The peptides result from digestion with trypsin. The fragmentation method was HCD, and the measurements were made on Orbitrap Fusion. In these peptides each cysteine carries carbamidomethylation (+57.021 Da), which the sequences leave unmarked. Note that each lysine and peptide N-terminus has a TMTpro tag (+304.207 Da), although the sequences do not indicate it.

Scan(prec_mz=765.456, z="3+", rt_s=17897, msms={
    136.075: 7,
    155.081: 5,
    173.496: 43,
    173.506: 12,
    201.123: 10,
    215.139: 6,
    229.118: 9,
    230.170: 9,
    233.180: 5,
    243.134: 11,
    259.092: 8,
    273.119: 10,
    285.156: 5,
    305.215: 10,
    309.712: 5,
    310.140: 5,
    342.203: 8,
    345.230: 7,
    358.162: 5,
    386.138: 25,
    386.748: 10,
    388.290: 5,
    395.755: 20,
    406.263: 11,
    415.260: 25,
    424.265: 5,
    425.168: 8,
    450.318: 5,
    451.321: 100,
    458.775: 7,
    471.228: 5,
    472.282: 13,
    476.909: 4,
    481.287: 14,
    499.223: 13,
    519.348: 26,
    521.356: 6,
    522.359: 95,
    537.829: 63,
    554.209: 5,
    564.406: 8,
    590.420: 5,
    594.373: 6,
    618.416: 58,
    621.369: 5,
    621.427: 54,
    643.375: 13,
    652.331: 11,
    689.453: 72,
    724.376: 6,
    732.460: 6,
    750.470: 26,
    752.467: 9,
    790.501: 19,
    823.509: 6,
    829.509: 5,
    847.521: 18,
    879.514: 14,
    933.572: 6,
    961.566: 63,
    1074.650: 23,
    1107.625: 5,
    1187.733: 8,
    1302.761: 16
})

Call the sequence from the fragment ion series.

The uncharged mass of the precursor at m/z 765.456 (3+) is 2293.346 Da.

The y series goes from the C-terminus, and its starting value is water plus a proton (19.018):
y1 451.321: +432.303 = K(+304.21)
y2 522.359: +71.038 = A
y3 621.427: +99.068 = V
y4 750.470: +129.043 = E
y5 879.514: +129.044 = E
y7 1107.625: +228.111 = a gap consistent with D + L/I, or E + V, or M + P
Going from the last y ion to the whole peptide (MH+): 1186.73 = a gap that this step does not resolve

Start at 1.007 (a proton) and follow the b series from the N-terminus:
b1 406.263: +405.256 = T with the terminal +304.21
b2 519.348: +113.085 = L/I
b3 618.416: +99.068 = V
b4 689.453: +71.037 = A
b5 790.501: +101.048 = T
b6 847.521: +57.020 = G
b7 961.566: +114.045 = N
b8 1074.650: +113.084 = L/I
b9 1187.733: +113.083 = L/I
b10 1302.761: +115.028 = D

Between the cleavages of b 1302.761 and y 879.514, by the precursor mass: 113.09 = L/I

The assignment is TLVATGNLLDLEEVAK, and calculation gives its mass as 2293.339 Da. Telling L from I takes more than these masses.

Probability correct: 99%
Matched peaks: int LD-CO = 201.123; int LE-CO = 215.139; int LD = 229.118; int LE = 243.134; int EE = 259.092; int TGN = 273.119; int GNL = 285.156; intact tag = 305.215; int LLD = 342.203; int DLE = 358.162; b(1) = 406.263; y(1) = 451.321; b(2) = 519.348; y(2) = 522.359; a(3) = 590.420; b(3) = 618.416; y(3) = 621.427; b(4) = 689.453; y(4)-H2O = 732.460; y(4) = 750.470; b(5) = 790.501; b(6)-H2O = 829.509; b(6) = 847.521; y(5) = 879.514; a(7) = 933.572; b(7) = 961.566; b(8) = 1074.650; y(7) = 1107.625; b(9) = 1187.733; b(10) = 1302.761